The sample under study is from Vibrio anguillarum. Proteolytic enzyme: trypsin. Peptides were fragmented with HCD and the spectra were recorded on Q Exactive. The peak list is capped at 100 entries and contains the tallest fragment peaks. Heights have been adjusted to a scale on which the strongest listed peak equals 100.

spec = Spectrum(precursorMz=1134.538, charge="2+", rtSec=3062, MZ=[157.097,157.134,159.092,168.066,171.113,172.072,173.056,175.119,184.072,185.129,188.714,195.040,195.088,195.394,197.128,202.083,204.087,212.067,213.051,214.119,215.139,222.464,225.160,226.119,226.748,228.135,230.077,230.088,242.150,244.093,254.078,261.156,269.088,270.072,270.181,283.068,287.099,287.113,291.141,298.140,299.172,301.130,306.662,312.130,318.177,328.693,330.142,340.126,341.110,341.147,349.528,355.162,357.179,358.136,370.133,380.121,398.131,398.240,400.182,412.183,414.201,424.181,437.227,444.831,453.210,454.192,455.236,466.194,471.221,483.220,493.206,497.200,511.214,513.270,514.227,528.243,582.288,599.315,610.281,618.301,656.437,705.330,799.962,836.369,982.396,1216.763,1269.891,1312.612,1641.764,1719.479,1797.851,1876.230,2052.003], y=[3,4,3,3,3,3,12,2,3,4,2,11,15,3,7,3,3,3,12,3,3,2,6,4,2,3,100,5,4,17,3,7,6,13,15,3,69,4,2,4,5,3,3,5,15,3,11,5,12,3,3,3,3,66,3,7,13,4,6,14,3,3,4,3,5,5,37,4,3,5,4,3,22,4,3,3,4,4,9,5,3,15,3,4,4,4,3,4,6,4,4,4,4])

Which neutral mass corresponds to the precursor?
It comes to 2267.061 Da, via (m/z − 1.00728) × 2.

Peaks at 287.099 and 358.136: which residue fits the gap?
Between the peaks lies a gap of 71.037, matching alanine (A), for which the residue mass is 71.037.

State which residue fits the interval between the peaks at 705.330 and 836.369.
The gap comes to 131.039. The residue that fits is methionine (M), residue mass 131.040.

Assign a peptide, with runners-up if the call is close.
NDGALGVITDFTDIMSYHGNK
Chance of being right: 99%

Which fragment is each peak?
internal GV: 157.097
internal AL-CO: 157.134
internal LG: 171.113
internal GN: 172.072
internal DG: 173.056
internal AL: 185.129
internal HG: 195.088
internal IT-H2O: 197.128
a2: 202.083
b2-H2O: 212.067
b2-NH3: 213.051
internal IT: 215.139
b2: 230.077
internal GAL: 242.150
internal DGA: 244.093
y2: 261.156
b3-H2O: 269.088
b3-NH3: 270.072
internal LGV: 270.181
b3: 287.099
internal GALG: 299.172
internal YH: 301.130
y3: 318.177
a4: 330.142
b4-H2O: 340.126
b4-NH3: 341.110
internal DGAL: 357.179
b4: 358.136
y4-H2O: 437.227
b5-H2O: 453.210
b5-NH3: 454.192
y4: 455.236
b5: 471.221
b6-NH3: 511.214
b6: 528.243
b7-NH3: 610.281
y5: 618.301
y6: 705.330
y7: 836.369
y11: 1312.612
y14: 1641.764
y16: 1797.851

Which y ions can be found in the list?
y2, y3, y4, y5, y6, y7, y11, y14 and y16.

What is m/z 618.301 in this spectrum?
The identity of the m/z 618.301 peak is y5: the last 5 residues (YHGNK), charge 1+.